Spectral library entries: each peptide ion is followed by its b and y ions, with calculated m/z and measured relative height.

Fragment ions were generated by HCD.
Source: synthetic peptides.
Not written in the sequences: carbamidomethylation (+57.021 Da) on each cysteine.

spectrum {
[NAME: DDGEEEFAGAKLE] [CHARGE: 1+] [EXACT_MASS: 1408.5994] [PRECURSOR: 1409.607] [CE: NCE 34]
Peak m/z,norm. int. (%),Annotation
148.06,4,y1
231.06,15,b2
261.14,16,y2
288.08,24,b3
389.24,100,y3
417.13,50,b4
460.28,29,y4
517.30,79,y5
546.17,40,b5
588.34,69,y6
675.21,67,b6
735.40,27,y7
822.28,34,b7
864.45,11,y8
893.32,17,b8
950.34,14,b9
1021.37,9,b10
1179.55,6,y11
1262.55,6,b12
}

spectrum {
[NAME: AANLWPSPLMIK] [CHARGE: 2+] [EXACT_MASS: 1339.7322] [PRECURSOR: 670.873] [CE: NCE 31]
Peak m/z,norm. int. (%),Annotation
143.08,5,b2
147.11,6,y1
257.12,43,b3
260.20,6,y2
370.21,15,b4
556.29,6,b5
601.37,17,y5
785.46,100,y7
950.51,6,b9
971.54,29,y8
}

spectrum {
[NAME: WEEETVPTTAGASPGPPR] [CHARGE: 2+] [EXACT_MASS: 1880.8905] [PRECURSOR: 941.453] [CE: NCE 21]
Peak m/z,norm. int. (%),Annotation
175.12,2,y1
316.13,3,b2
445.17,5,b3
523.30,10,y5
574.21,7,b4
610.33,5,y6
675.26,5,b5
681.37,2,y7
738.39,5,y8
774.33,29,b6
809.43,4,y9
910.47,2,y10
1108.57,100,y12
1207.64,5,y13
1308.69,3,y14
1437.73,2,y15
}

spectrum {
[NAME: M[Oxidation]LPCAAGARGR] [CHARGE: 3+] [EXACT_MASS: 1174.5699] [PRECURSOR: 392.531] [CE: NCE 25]
Peak m/z,norm. int. (%),Annotation
175.12,1,y1
261.13,5,b2
294.17,1,y6^2+
329.69,2,y7^2+
409.71,5,y8^2+
458.23,100,y9^2+
514.77,4,y10^2+
516.30,1,y5
587.34,1,y6
658.37,1,y7
818.40,1,y8
}

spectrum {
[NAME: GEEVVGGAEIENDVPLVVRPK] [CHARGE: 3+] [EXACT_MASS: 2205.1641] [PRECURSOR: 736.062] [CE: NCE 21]
Peak m/z,norm. int. (%),Annotation
147.11,13,y1
187.07,20,b2
244.17,3,y2
316.11,35,b3
404.77,10,y7^2+
415.18,43,b4
514.25,21,b5
571.27,6,b6
754.43,7,y13^2+
789.95,7,y14^2+
808.54,8,y7
818.46,21,y15^2+
846.97,100,y16^2+
896.50,72,y17^2+
946.04,13,y18^2+
1010.56,12,y19^2+
}